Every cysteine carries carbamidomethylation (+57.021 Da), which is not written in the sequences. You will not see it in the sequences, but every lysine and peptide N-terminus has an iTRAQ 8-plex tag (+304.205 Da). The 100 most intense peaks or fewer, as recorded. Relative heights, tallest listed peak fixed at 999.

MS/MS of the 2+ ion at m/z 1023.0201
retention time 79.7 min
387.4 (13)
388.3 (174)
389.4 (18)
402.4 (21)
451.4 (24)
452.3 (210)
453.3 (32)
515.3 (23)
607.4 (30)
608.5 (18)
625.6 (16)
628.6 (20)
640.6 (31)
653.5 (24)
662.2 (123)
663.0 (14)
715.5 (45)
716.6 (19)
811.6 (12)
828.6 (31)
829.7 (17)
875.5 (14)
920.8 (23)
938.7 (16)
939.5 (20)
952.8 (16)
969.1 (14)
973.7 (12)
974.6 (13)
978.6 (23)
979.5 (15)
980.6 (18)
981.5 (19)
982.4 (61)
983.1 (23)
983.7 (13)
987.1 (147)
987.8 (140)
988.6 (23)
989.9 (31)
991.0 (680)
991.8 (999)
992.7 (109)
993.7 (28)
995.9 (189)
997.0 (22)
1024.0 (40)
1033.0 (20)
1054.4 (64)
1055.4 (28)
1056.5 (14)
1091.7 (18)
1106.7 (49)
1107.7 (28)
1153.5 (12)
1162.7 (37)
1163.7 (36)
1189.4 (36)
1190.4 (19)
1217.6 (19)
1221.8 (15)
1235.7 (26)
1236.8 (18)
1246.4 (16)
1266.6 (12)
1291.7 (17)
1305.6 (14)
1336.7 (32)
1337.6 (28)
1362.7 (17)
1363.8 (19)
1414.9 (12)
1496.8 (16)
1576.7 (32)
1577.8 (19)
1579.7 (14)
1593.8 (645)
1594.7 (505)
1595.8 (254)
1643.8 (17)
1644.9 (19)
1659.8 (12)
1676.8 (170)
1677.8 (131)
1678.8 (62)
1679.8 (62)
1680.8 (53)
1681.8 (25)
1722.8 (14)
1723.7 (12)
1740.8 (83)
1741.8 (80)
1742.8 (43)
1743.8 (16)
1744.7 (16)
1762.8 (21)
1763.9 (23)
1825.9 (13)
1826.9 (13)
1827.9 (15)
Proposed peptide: M(ox)PCTEDYLSLILNR - firm
Modified residues: oxidation on M1
Calculated mass: 2044.0276 Da
Precursor mass error: -1.0 ppm
Explained intensity: 46%
Bonds covered: 10 of 13
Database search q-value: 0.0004
Protein match: Albumin (ALB, P02769)
Location: 469-482
Precursor neutral mass: 2044.026 Da
Residues the ladder does not order: P2-C3, L12-R14
Annotation: 402.4 = y3, 452.3 = b1, 453.3 = b1 isotope, 515.3 = y4, 628.6 = y5, 715.5 = y6, 716.6 = y6 isotope, 828.6 = y7, 829.7 = y7 isotope, 939.5 = b5, 991.8 = y8, 992.7 = y8 isotope, 1054.4 = b6, 1055.4 = b6 isotope, 1106.7 = y9, 1107.7 = y9 isotope, 1235.7 = y10, 1236.8 = y10 isotope, 1336.7 = y11, 1337.6 = y11 isotope, 1576.7 = y13-17, 1577.8 = y13-17 isotope, 1593.8 = y13, 1594.7 = y13 isotope

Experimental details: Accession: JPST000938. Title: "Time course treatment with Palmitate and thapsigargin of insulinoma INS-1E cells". The sample originates from Rattus rattus. Sample conditions: material: INS-1E insulinoma cells; strain: INS-1E. The digest was prepared with trypsin. Instrument and fragmentation method: LTQ Orbitrap Velos, CID. Fragment masses are of low resolution, good to about 0.5 m/z.